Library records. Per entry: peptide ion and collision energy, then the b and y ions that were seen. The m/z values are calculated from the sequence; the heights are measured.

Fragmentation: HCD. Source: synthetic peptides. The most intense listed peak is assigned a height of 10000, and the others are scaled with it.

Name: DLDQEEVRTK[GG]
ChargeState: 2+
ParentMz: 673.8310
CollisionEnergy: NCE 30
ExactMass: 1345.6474
peaks:
  229.1183: 4800  # b2
  261.1557: 1700  # y1
  344.1452: 2600  # b3
  362.2034: 2900  # y2
  472.2038: 1200  # b4
  502.2620: 800  # y7^2
  518.3045: 6802  # y3
  559.7755: 2300  # y8^2
  601.2464: 1700  # b5
  616.3175: 300  # y9^2
  617.3729: 5400  # y4
  730.2890: 800  # b6
  746.4155: 8301  # y5
  829.3574: 300  # b7
  875.4581: 10000  # y6
  985.4585: 2200  # b8
  1003.5167: 3601  # y7
  1086.5062: 800  # b9
  1118.5437: 5098  # y8

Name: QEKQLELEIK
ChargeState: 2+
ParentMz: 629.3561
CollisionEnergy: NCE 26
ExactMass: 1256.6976
peaks:
  147.1128: 5874  # y1
  258.1085: 2500  # b2
  260.1969: 10000  # y2
  389.2395: 1500  # y3
  499.7613: 1250  # b8^2
  500.8055: 4624  # y8^2
  502.3235: 3625  # y4
  556.3033: 500  # b9^2
  565.3268: 625  # y9^2
  631.3661: 3501  # y5
  744.4502: 4751  # y6
  756.3887: 625  # b6
  872.5088: 5376  # y7
  998.5153: 2625  # b8
  1000.6037: 5249  # y8
  1111.5994: 1250  # b9

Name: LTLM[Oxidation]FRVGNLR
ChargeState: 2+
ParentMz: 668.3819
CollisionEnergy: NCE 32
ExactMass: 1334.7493
peaks:
  175.1190: 10000  # y1
  215.1390: 5000  # b2
  431.2563: 3333  # y7^2
  459.2674: 3333  # y4
  558.3358: 5000  # y5

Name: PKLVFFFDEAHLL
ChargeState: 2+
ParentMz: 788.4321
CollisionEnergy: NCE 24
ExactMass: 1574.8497
peaks:
  132.1019: 100  # y1
  226.1550: 4700  # b2
  245.1860: 700  # y2
  339.2391: 3401  # b3
  382.2449: 1300  # y3
  438.3075: 4199  # b4
  453.2820: 900  # y4
  582.3246: 1100  # y5
  585.3759: 2300  # b5
  666.3428: 6499  # b11^2
  697.3515: 1100  # y6
  722.8848: 10000  # b12^2
  732.4443: 2000  # b6
  739.9058: 1600  # y12^2
  844.4199: 1801  # y7
  879.5127: 800  # b7
  991.4883: 2900  # y8
  994.5397: 900  # b8
  1123.5823: 600  # b9
  1138.5568: 5000  # y9
  1194.6194: 1200  # b10
  1237.6252: 2900  # y10
  1331.6783: 500  # b11
  1350.7092: 3501  # y11

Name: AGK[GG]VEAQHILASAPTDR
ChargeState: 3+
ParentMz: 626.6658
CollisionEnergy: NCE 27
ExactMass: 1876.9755
peaks:
  129.0659: 200  # b2
  175.1190: 1100  # y1
  244.6268: 300  # y4^2
  300.1610: 300  # b5^2
  371.2037: 4800  # b3
  391.1936: 100  # y3
  468.2383: 3799  # b8^2
  470.2722: 2100  # b4
  488.2463: 3101  # y4
  524.7803: 2500  # b9^2
  540.7935: 1600  # y10^2
  559.2834: 1400  # y5
  581.3224: 1600  # b10^2
  599.3148: 800  # b5
  604.8228: 400  # y11^2
  616.8409: 900  # b11^2
  640.3413: 1801  # y12^2
  646.3155: 4099  # y6
  660.3569: 600  # b12^2
  670.3519: 600  # b6
  695.8755: 1600  # b13^2
  704.8626: 4900  # y13^2
  717.3526: 7100  # y7
  754.3968: 9399  # y14^2
  798.4105: 1000  # b7
  830.4366: 10000  # y8
  875.4658: 600  # y15^2
  903.9765: 500  # y16^2
  935.4694: 1000  # b8
  943.5208: 2500  # y9
  1048.5535: 300  # b9
  1080.5796: 500  # y10